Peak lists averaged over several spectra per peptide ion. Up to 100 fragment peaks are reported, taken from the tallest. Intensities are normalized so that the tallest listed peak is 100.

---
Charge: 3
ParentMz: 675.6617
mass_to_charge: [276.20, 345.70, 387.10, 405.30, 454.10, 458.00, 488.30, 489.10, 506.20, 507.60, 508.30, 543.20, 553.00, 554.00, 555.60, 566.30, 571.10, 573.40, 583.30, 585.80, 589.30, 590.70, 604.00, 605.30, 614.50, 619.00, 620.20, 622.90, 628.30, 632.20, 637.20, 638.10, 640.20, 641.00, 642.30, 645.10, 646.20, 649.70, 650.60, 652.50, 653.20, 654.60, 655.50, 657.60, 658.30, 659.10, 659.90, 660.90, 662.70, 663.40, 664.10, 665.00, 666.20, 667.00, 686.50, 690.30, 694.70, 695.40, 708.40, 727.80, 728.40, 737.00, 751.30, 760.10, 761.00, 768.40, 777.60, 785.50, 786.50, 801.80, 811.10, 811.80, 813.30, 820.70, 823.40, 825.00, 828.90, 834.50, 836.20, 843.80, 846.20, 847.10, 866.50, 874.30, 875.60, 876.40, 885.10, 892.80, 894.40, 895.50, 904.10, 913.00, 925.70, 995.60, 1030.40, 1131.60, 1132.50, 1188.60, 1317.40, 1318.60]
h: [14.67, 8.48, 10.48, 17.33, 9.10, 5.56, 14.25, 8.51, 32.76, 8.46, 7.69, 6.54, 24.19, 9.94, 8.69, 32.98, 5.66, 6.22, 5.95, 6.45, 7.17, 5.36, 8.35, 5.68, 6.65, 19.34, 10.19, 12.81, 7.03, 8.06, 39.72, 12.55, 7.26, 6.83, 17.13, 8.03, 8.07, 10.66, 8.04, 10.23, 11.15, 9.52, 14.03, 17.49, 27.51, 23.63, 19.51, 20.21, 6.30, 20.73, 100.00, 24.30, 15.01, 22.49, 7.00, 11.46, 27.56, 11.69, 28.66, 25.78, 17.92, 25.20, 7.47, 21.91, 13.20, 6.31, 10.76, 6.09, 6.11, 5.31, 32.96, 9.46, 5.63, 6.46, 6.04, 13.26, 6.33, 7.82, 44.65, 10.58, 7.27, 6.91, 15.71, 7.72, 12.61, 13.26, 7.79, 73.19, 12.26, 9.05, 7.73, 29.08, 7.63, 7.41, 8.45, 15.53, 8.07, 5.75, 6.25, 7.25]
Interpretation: Q[Gln->pyro-Glu]QVDVINHLTGEAMTETR
Probability correct: 99%
Could also be: none
PTMs: cyclisation to pyroglutamate on Q1
Matched intensity: 29%
Protein match: Glyoxalase ElbB (elbB, P0ABU5)
Protein positions: 44-61
Species: Escherichia coli
Order not shown by the fragments: Q1-V3, I6-L9, T17-R18
Identified fragments:
637.20 y5
566.30 b10^2
811.10 b15^2
506.20 y4
708.40 y6
694.70 b13^2
737.00 y13^2
405.30 y3
866.50 b16-H2O^2
1131.60 b10
276.20 y2
876.40 y8-H2O
875.60 b16^2
638.10 y5 iso1
894.40 y8
690.30 y6-H2O
843.80 y15^2
387.10 y3-H2O
454.10 b4
895.50 y8 iso1
1030.40 b9
1132.50 b10 iso1
1317.40 b12
786.50 y14^2
1188.60 b11

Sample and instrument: Sample: Escherichia coli. MS2 fragmentation method: CID. Fragment m/z values are accurate only to about 0.5.